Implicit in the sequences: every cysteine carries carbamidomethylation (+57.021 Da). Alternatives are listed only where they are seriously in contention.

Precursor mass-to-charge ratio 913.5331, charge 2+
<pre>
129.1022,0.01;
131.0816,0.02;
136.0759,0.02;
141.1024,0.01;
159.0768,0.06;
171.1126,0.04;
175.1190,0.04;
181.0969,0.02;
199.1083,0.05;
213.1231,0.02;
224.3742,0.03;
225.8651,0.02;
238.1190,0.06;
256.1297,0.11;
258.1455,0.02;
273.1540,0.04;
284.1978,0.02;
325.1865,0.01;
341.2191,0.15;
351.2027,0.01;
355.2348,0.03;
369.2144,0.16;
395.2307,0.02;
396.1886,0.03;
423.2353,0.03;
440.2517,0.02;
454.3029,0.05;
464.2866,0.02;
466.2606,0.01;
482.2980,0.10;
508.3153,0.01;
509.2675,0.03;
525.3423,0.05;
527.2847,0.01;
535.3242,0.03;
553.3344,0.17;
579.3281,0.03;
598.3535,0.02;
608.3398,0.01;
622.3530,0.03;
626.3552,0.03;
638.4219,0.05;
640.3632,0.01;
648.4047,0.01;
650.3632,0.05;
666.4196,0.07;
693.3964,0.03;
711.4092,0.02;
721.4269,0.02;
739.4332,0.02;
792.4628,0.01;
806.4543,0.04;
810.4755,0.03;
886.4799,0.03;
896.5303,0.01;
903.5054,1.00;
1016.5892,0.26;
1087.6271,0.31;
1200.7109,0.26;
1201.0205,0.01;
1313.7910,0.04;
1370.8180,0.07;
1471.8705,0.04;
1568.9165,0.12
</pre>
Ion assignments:
- 175.12: y1+ +R
- 423.24: y3+ +FT
- 579.33: y5+ +GV
- 650.36: y6+ +A
- 806.45: y8+ +GV
- 903.51: y9+ +P
- 1016.59: y10+ +L
- 1087.63: y11+ +A
- 1200.71: y12+ +L
- 1313.79: y13+ +L
- 1370.82: y14+ +G
- 1471.87: y15+ +T
- 1568.92: y16+ +P
- 159.08: b2+ +SA
- 258.15: b3+ +V
- 626.36: b7+
- 739.43: b8+ +L
- 810.48: b9+ +A
- 886.48: y9-NH3+
- 608.34: b7-H2O+
- 721.43: b8-H2O+
- 792.46: b9-H2O+
- 131.08: a2+
- 598.35: a7+
- 171.11: internal AV
- 181.10: internal PT-H2O
- 199.11: internal PT
- 238.12: internal PTG-H2O
- 256.13: internal PTG
- 284.20: internal GLL
- 325.19: internal PGVA
- 355.23: internal GLLA
- 369.21: internal AVPT
- 482.30: internal PTGLL
- 553.33: internal PTGLLA
First choice: SAVPTGLLALPGVAGVFTR, near certain, 99%
PTMs: none
Formula: C84H140N22O23
Monoisotopic mass: 1825.0462 Da
Precursor mass error: +3.0 ppm
Share of listed intensity explained: 79%
Bonds covered: 14 of 18
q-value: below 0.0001
Neutral mass: 1825.052 Da
Residues whose order the peaks leave open: S1-A2, G12-V13, G15-V16, F17-T18

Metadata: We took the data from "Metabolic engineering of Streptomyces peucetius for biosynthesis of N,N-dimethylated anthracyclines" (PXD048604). organism=Streptomyces peucetius subsp. caesius. The digesting enzyme was trypsin. Fragmentation: HCD; instrument: Q Exactive HF.